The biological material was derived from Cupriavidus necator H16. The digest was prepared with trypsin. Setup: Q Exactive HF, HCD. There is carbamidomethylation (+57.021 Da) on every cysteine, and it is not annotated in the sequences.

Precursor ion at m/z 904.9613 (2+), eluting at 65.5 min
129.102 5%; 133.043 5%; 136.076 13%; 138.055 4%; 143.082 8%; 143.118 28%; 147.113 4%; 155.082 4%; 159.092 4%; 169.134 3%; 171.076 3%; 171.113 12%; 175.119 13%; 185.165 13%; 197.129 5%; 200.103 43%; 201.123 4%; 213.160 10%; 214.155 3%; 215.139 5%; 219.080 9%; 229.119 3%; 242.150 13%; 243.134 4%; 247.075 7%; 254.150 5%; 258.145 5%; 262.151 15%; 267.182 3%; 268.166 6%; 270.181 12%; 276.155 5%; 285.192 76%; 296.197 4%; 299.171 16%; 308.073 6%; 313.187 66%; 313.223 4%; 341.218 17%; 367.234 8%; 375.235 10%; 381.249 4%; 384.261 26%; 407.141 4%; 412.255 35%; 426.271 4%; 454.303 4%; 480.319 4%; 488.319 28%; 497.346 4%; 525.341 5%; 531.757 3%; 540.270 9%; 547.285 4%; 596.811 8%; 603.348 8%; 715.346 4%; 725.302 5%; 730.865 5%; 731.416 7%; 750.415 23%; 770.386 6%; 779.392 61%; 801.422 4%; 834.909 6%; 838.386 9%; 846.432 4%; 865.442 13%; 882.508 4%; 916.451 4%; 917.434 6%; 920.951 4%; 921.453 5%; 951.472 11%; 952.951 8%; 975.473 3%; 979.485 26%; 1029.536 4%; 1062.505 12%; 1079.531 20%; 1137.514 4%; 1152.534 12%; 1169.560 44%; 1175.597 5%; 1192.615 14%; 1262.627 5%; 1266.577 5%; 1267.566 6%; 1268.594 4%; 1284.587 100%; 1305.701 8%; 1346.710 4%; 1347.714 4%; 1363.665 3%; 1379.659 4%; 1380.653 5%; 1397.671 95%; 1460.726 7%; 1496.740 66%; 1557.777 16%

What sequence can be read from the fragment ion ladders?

Given a precursor m/z of 904.9613 and a charge of 2+, the neutral mass equals 1807.908 Da.

The y ions, taken from the C-terminus, build up from water plus a proton (19.018):
y1 175.119: +156.101 = R
y2 262.151: +87.032 = S
y3 375.235: +113.084 = L/I
y4 488.319: +113.084 = L/I
y5 603.348: +115.029 = D
y6 750.415: +147.067 = F
y7 865.442: +115.027 = D
y8 979.485: +114.043 = N
y9 1169.560: +190.075 = W(+3.99)
y10 1284.587: +115.027 = D
y11 1397.671: +113.084 = L/I
y12 1496.740: +99.069 = V
How far from the last y ion to MH+? 312.18 = an unresolved gap

b series, read from the N-terminus, beginning at a proton (1.007):
b2 143.082: +142.075 = perhaps A + A
b3 200.103: +57.021 = G
b4 313.187: +113.084 = L/I
b5 412.255: +99.068 = V
b6 525.341: +113.086 = L/I

These steps get as far as <142.075>GLVLDW(kyn)NDFDLLSR, leaving the gaps open. Each L may be isoleucine.

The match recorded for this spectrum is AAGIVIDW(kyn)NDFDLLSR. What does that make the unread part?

The gap of 142.075 is AA, calculated 142.074.
Peptide mass: 1807.910 Da (calculated).

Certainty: 90%
Fragment matches:
175.119	y1 +R
262.151	y2 +S
375.235	y3 +L
488.319	y4 +L
603.348	y5 +D
750.415	y6 +F
865.442	y7 +D
979.485	y8 +N
1169.560	y9 +W(kyn)
1284.587	y10 +D
1397.671	y11 +I
1496.740	y12 +V
143.082	b2 +AA
200.103	b3 +G
313.187	b4 +I
412.255	b5 +V
525.341	b6 +I
1152.534	y9-NH3
1266.577	y10-H2O
1267.566	y10-NH3
1379.659	y11-H2O
1380.653	y11-NH3
285.192	a4
384.261	a5
497.346	a6
143.118	int(GI-CO)
171.113	int(GI)
185.165	int(IV-CO)
201.123	int(LS)
213.160	int(IV)
229.119	int(ID)
242.150	int(AGI)
270.181	int(GIV)
341.218	int(AGIV)
159.092	imm W